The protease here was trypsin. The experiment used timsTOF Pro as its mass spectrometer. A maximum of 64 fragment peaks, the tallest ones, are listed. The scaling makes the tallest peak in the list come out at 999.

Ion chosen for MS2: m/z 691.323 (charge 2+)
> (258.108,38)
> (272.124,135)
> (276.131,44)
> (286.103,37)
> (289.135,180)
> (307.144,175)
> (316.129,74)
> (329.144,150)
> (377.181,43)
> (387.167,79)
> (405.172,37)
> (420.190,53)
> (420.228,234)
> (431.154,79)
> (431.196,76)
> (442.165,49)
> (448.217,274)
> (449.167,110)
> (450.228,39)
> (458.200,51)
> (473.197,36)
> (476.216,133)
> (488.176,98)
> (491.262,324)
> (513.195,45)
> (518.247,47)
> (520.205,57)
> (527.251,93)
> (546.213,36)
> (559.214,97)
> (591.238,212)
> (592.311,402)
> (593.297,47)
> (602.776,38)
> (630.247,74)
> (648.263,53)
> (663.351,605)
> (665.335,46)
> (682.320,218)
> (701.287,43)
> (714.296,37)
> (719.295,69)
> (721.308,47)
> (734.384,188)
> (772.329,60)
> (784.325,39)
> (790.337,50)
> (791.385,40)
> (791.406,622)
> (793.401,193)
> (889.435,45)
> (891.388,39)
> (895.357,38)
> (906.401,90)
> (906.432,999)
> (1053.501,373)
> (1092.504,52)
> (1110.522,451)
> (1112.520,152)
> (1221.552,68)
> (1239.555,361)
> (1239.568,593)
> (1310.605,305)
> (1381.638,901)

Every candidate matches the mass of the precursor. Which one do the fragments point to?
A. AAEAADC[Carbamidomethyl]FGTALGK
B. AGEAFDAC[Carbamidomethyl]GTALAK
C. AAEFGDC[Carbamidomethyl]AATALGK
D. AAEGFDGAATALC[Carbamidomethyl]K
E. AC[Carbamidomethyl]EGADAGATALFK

Answer: D
Matched b and y ions by option: 4 for A, 9 for B, 8 for C, 21 for D and 1 for E.

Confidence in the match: very high, 99%
Identified fragments:
906.432: y9
1381.638: precursor
791.406: y8
663.351: y6
1239.568: y12
1110.522: y11
592.311: y5
1053.501: y10
491.262: y4
1310.605: y13
448.217: a5
420.228: y3
682.320: precursor-H2O^2
591.238: b6
734.384: y7
307.144: y2
329.144: b4
272.124: b3
476.216: b5
449.167: int EGFD
527.251: y10^2
630.247: b7-H2O
719.295: b8
1221.552: y12-H2O
772.329: b9-H2O
648.263: b7
1092.504: y11-H2O
458.200: b5-H2O
790.337: b9
518.247: y10-H2O^2
701.287: b8-H2O
891.388: b10
258.108: int AEG